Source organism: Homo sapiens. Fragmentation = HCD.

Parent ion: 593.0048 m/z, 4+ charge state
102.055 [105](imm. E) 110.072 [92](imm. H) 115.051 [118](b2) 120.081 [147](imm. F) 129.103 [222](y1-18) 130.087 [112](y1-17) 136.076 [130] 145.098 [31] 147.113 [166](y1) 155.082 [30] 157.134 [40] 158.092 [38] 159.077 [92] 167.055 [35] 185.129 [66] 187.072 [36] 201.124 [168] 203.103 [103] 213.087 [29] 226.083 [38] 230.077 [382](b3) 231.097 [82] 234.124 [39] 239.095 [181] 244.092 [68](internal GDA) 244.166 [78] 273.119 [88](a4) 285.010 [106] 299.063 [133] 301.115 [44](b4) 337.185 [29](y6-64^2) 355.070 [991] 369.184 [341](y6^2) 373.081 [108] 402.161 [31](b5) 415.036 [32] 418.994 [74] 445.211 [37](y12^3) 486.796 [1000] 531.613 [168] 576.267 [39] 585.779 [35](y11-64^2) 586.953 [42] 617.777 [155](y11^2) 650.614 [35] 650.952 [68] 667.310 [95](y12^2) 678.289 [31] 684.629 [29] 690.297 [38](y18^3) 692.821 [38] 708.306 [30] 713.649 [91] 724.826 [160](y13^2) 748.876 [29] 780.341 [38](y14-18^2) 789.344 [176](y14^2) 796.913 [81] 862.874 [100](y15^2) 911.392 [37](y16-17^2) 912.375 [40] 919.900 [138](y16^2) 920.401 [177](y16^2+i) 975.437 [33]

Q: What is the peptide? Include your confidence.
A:
#1 GGDATENFEDVGHSTDAREM(+15.99)SK	near certain